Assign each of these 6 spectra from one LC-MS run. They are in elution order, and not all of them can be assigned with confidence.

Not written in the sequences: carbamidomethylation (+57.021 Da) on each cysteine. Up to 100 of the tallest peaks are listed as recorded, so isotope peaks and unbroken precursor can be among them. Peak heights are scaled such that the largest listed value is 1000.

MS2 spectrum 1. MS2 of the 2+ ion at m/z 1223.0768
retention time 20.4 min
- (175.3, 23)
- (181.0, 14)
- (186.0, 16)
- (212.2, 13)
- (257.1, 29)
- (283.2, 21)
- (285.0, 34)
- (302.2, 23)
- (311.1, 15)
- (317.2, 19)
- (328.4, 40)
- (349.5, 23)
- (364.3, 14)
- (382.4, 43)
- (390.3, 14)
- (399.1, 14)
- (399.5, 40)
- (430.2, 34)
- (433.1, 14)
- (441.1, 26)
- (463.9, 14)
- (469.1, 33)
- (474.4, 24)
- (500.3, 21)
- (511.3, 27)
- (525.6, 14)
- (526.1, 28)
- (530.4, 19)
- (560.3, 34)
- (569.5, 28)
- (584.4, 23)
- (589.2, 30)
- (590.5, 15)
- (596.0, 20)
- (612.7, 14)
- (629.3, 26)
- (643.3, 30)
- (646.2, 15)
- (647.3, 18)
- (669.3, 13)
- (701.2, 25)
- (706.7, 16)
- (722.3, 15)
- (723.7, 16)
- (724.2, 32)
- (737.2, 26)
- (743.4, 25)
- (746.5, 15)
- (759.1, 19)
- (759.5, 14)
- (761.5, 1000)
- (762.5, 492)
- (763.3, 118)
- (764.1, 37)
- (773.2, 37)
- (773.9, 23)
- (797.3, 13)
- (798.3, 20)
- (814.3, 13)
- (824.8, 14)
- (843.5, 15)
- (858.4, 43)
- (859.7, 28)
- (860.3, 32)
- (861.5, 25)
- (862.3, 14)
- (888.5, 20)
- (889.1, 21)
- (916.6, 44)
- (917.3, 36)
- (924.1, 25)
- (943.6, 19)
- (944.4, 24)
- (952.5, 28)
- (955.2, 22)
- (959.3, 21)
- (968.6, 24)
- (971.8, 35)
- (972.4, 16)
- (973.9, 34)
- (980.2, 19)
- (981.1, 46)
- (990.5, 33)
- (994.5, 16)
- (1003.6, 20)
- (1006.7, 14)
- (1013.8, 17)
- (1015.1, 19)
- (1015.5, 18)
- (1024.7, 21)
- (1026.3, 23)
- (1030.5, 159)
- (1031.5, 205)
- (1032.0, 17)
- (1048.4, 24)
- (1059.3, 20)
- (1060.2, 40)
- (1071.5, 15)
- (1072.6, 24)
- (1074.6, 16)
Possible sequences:
* AANAASGAGGSSAAAGSRPGDGGSLGSGAR - 0.90
Molecular formula: C94H157N37O40 | Intensity explained: 43%
Matched peaks:
y1 175.3
b4 328.4
b5-NH3 382.4
b5 399.5
y9 761.5
y9 M+1 762.5
y12 1030.5

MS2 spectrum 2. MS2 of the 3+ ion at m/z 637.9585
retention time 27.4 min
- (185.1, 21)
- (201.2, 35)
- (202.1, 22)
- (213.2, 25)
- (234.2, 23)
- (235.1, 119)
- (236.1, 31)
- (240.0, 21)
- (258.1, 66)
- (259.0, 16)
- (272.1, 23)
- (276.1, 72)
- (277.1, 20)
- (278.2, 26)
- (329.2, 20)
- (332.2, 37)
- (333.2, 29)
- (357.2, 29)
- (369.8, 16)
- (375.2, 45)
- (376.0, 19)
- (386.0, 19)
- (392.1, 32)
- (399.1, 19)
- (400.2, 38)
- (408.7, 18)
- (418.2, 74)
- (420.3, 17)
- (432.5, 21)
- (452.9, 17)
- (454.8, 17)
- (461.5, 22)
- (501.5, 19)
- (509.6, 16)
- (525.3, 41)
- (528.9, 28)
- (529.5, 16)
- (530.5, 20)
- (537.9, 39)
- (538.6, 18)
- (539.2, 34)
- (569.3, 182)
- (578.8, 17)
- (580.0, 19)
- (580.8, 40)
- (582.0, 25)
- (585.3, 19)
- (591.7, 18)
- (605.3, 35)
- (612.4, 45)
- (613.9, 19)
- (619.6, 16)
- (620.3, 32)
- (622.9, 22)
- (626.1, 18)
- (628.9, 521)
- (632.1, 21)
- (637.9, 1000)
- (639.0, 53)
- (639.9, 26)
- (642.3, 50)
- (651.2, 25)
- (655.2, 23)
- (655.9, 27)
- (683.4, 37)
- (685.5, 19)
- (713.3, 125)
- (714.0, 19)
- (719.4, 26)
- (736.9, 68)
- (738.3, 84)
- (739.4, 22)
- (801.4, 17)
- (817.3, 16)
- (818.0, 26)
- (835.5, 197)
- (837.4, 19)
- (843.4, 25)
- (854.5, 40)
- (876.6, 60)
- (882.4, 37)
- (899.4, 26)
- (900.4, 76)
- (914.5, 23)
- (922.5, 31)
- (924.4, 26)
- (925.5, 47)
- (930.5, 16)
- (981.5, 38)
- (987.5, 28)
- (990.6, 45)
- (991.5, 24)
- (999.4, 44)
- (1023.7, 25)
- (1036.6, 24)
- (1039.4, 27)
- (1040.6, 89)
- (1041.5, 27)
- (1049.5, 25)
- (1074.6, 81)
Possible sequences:
* RAGDELAYNSPSACASSR - 0.99
Molecular formula: C76H122N26O30S | Intensity explained: 16%
Matched peaks:
b4 400.2
y8++ 418.2
y4 420.3
b6 642.3
b7 713.3
y7 738.3
y7 M+1 739.4
y8 835.5
b8 876.6
y9 922.5
b9 990.6
b9 M+1 991.5
y10 1036.6

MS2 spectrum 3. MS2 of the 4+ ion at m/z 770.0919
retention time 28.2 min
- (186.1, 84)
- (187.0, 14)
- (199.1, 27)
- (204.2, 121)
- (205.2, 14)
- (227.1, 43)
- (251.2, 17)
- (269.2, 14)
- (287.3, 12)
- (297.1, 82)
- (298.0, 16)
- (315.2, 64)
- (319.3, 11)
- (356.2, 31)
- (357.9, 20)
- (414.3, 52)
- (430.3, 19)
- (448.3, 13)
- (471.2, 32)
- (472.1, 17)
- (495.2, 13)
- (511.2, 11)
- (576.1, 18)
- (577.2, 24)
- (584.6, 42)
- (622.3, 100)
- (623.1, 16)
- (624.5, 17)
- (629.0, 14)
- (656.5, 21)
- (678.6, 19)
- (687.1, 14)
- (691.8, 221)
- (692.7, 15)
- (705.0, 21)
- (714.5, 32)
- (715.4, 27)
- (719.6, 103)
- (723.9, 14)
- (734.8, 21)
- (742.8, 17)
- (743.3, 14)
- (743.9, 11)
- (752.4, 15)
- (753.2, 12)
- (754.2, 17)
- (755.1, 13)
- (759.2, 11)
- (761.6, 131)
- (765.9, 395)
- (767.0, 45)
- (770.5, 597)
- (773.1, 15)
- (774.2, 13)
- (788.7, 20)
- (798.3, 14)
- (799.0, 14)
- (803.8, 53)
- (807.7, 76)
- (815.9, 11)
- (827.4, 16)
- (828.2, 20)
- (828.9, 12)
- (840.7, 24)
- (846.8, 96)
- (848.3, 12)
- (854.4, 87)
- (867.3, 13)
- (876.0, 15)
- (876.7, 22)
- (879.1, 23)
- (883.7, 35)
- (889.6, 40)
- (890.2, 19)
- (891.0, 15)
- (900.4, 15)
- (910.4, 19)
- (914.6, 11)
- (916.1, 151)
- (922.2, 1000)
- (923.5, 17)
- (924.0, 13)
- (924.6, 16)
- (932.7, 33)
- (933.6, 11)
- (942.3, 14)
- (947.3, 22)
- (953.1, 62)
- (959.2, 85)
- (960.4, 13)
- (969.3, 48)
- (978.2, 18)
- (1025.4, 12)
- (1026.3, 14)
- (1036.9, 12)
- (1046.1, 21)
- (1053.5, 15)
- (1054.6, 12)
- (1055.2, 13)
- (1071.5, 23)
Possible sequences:
* EGQPEEDGKEDLHEEVGKEDLHEEDGK - 0.99
Molecular formula: C126H193N35O55 | Intensity explained: 47%
Matched peaks:
y2-H2O 186.1
y2 204.2
b3-H2O 297.1
b3 315.2
y7++ 414.3
y5 577.2
y16+++ 622.3
y6 714.5
precursor-H2O++++ 765.9
y14++ 807.7
y22+++ 846.8
y23+++ 889.6
y24-H2O+++ or y24-NH3+++ 916.1
y24+++ 922.2
y16++ 932.7
y9 1071.5

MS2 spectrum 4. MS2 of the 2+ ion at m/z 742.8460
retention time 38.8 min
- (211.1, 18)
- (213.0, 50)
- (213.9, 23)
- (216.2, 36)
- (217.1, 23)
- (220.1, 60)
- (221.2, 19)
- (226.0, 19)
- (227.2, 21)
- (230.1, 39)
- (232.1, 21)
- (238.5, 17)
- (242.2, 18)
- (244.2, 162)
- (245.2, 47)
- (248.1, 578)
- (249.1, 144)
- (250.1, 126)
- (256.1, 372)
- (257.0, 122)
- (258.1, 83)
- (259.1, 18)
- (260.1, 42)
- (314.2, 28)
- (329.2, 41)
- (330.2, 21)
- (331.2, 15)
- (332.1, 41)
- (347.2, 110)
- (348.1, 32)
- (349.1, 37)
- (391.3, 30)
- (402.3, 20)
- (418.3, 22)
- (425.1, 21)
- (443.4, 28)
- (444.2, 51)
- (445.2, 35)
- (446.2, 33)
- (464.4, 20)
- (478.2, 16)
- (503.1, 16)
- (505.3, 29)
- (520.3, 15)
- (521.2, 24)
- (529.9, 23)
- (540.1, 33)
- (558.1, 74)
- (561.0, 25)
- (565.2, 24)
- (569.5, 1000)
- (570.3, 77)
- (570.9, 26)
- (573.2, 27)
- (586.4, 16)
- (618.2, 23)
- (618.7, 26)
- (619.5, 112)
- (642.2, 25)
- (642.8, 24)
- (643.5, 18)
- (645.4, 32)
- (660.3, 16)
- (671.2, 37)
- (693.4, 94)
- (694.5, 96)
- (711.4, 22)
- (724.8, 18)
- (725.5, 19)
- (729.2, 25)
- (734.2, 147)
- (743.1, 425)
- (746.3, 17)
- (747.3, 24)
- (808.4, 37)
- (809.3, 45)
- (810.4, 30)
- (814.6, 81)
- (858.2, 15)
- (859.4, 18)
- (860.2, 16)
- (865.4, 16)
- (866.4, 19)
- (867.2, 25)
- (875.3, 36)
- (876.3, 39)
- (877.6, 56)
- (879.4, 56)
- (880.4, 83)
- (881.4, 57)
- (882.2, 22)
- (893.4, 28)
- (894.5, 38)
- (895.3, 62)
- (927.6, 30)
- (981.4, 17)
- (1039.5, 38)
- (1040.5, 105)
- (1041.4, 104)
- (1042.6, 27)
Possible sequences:
* [-17.0265]-QDSEDLATHSSALK - 0.99
Molecular formula: C61H97N17O26 | Intensity explained: 7%
Matched peaks:
b2 227.2
y2 260.1
y4 418.3
b4-H2O 425.1
y5 505.3
b5-H2O 540.1
b5 558.1
y6 642.2
b6 671.2
y8 814.6
y9 927.6

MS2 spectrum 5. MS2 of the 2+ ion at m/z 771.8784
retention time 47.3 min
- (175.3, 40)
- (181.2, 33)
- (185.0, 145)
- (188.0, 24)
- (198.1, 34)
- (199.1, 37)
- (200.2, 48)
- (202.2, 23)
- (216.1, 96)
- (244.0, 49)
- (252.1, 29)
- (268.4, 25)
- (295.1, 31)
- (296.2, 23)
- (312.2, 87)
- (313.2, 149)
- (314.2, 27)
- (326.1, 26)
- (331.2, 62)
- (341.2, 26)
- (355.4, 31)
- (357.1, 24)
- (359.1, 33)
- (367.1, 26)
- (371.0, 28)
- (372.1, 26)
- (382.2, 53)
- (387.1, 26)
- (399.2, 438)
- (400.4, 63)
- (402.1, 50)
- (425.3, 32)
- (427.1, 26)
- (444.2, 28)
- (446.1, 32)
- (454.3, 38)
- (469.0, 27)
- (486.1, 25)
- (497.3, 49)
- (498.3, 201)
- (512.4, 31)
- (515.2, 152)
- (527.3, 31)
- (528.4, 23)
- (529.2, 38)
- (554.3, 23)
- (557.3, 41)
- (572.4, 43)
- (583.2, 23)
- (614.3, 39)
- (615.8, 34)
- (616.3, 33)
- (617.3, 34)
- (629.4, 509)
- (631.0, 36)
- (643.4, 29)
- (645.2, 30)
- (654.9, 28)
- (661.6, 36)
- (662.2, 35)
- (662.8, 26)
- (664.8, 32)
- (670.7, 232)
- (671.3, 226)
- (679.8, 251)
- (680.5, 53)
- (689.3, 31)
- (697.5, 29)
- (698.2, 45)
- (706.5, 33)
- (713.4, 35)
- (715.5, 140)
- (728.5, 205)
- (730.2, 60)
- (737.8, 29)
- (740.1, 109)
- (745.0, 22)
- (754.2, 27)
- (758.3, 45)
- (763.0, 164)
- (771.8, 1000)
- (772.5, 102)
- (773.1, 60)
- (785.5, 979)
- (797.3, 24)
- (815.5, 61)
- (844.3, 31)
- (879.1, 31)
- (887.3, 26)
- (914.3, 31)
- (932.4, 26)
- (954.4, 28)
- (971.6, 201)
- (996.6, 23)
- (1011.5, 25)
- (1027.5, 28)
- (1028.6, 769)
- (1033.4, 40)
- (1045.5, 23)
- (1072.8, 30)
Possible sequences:
* SSEPLDVGSRNPER - 0.75
Matched peaks:
y7-H2O++ 399.2
y4-NH3 498.3
y4 515.2
b6 629.4
y5 671.3
b7 or y13++ 728.5
precursor-H2O++ 763.0
b8 785.5
y7 815.5
b10 1028.6

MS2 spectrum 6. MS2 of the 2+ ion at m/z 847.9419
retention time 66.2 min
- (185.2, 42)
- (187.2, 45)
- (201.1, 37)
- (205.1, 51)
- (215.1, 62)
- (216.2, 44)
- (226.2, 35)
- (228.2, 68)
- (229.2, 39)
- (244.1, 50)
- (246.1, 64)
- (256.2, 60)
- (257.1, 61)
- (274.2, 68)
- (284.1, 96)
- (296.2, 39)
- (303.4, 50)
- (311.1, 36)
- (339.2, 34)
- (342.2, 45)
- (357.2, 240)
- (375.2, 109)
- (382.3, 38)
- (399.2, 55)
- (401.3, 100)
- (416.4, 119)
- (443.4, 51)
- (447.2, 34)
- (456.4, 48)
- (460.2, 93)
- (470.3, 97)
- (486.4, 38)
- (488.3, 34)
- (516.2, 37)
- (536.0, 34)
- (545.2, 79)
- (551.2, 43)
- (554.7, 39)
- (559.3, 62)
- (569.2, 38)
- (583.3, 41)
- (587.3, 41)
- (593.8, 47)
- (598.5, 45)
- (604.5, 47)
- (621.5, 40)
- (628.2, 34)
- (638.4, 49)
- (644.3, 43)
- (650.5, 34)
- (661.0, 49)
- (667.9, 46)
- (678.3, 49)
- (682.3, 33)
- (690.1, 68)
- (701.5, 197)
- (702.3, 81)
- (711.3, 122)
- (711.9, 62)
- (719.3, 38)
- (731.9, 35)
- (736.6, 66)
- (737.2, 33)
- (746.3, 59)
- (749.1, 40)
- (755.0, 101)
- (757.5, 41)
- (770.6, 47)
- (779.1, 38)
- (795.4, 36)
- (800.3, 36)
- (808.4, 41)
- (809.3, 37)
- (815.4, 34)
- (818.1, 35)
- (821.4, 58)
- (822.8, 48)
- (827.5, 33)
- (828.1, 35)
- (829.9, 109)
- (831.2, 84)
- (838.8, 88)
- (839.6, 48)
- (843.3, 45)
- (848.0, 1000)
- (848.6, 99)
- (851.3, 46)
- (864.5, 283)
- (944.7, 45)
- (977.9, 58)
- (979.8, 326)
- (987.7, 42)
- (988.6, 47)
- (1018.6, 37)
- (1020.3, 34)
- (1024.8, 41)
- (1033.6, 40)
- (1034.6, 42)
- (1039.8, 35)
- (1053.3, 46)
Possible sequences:
* WSTLVEDYGVELRK - 0.99
Molecular formula: C77H119N19O24 | Intensity explained: 25%
Matched peaks:
a2 246.1
b2-H2O 256.2
b2 274.2
y2 303.4
b3-H2O 357.2
b3 375.2
y3 416.4
b4-H2O 470.3
b4 488.3
a5 559.3
b5 587.3
y10++ 604.5
y6 701.5
y6 M+1 702.3
y12++ 711.3
y13++ 755.0
y7 864.5

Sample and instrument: In terms of species, the sample is from Mus musculus. Sample conditions: material: oncogene-expressing (E1A, HRas G12V) mouse embryonic fibroblasts; genotype: Rnf144b knockdown (shRNA); medium: DMEM with 10% FBS. The digestion used trypsin. Spectra were recorded on Orbitrap Eclipse using HCD fragmentation. MS2 resolution: low (0.5 m/z tolerance).